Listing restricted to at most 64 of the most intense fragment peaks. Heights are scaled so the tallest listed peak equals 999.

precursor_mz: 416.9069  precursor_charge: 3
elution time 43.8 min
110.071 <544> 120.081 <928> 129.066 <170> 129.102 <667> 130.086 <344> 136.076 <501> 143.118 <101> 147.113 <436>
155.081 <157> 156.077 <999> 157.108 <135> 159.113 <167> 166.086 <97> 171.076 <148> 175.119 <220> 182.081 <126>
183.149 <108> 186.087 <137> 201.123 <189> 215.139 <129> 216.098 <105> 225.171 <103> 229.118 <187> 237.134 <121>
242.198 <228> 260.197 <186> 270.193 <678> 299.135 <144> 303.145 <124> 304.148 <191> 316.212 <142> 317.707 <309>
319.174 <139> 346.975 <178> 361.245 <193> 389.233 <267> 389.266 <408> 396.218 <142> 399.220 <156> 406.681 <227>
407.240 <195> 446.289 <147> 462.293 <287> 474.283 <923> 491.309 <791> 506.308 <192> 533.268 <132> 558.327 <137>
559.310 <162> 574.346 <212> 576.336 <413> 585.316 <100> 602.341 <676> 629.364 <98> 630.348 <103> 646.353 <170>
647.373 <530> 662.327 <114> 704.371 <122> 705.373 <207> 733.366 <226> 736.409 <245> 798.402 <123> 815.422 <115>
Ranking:
* RIFGQANTTLK (99%)
Mods: none
Chemical formula: C55H93N17O16
Precursor mass error: +0.2 ppm
Protein match: Long-chain-fatty-acid--CoA ligase 1 (ACSL1, P33121)
Protein positions: 376-386
Observed mass: 1247.699 Da
Order taken from the database: R1-I2, F3-G4
Peak identities:
110.071 <544>(none) 120.081 <928>(imm. F) 129.066 <170>(none) 129.102 <667>(y1-H2O) 130.086 <344>(y1-NH3) 136.076 <501>(none) 143.118 <101>(none) 147.113 <436>(y1)
155.081 <157>(none) 156.077 <999>(none) 157.108 <135>(none) 159.113 <167>(none) 166.086 <97>(none) 171.076 <148>(none) 175.119 <220>(none) 182.081 <126>(none)
183.149 <108>(none) 186.087 <137>(GQ internal) 201.123 <189>(none) 215.139 <129>(TL internal) 216.098 <105>(NT internal) 225.171 <103>(none) 229.118 <187>(none) 237.134 <121>(none)
242.198 <228>(a2) 260.197 <186>(y2) 270.193 <678>(b2) 299.135 <144>(none) 303.145 <124>(none) 304.148 <191>(none) 316.212 <142>(none) 317.707 <309>(none)
319.174 <139>(none) 346.975 <178>(none) 361.245 <193>(y3) 389.233 <267>(none) 389.266 <408>(a3) 396.218 <142>(none) 399.220 <156>(none) 406.681 <227>(none)
407.240 <195>(none) 446.289 <147>(a4) 462.293 <287>(y4) 474.283 <923>(b4) 491.309 <791>(none) 506.308 <192>(none) 533.268 <132>(none) 558.327 <137>(y5-H2O)
559.310 <162>(y5-NH3) 574.346 <212>(a5) 576.336 <413>(y5) 585.316 <100>(b5-NH3) 602.341 <676>(b5) 629.364 <98>(y6-H2O) 630.348 <103>(y6-NH3) 646.353 <170>(none)
647.373 <530>(y6) 662.327 <114>(none) 704.371 <122>(none) 705.373 <207>(none) 733.366 <226>(none) 736.409 <245>(none) 798.402 <123>(none) 815.422 <115>(y8-NH3)

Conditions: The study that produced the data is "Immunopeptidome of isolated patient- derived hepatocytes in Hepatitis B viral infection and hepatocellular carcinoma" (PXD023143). The sample material stems from Homo sapiens. Conditions of this sample: extract: HLA-I bound peptides (immunoprecipitation). Protease: none. These are HCD spectra acquired on Orbitrap Fusion Lumos.